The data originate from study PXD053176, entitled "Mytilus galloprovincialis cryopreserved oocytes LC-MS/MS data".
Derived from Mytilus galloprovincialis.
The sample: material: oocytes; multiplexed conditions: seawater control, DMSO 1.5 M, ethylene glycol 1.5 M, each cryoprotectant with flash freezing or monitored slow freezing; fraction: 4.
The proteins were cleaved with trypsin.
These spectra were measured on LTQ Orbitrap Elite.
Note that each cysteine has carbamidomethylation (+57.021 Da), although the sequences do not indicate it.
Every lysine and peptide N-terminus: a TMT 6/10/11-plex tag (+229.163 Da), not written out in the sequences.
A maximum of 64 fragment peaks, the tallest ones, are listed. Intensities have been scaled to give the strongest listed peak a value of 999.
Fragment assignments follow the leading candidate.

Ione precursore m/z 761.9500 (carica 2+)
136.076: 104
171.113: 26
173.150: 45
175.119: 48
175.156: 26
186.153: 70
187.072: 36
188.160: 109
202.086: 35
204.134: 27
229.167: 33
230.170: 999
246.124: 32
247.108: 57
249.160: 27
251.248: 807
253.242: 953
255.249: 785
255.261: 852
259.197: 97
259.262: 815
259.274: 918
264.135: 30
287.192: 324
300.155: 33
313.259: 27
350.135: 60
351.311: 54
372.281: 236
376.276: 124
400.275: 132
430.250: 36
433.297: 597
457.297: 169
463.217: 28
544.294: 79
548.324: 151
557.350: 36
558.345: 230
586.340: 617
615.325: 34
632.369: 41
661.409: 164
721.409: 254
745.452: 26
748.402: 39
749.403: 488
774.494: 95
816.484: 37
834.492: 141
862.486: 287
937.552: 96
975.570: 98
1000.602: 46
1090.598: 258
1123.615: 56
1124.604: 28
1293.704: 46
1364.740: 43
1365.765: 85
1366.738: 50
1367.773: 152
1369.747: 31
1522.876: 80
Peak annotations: 376.276 is y1 +K; 433.297 is y2 +G; 548.324 is y3 +D; 661.409 is y4 +L; 774.494 is y5 +L; 937.552 is y6 +Y; 1123.615 is y8 +GE; 287.192 is b1 +G; 400.275 is b2 +L; 457.297 is b3 +G; 586.340 is b4 +E; 749.403 is b5 +Y; 862.486 is b6 +L; 975.570 is b7 +L; 1090.598 is b8 +D; 259.197 is a1; 372.281 is a2; 558.345 is a4; 721.409 is a5; 834.492 is a6; 300.155 is LGE internal; 350.135 is GEY internal; 463.217 is LGEY internal; 136.076 is imm(Y); 230.170 is cleaved tag
Candidate sequences:
* GLGEYLLDGK (secure)
Modifications: only the fixed ones; Precursor error: +3.0 ppm; Explained intensity: 47%; Protein match: Ferritin (MGAL_10B061171, A0A8B6GDF2); Residues: 213-222; Order not fixed by the main ion series: none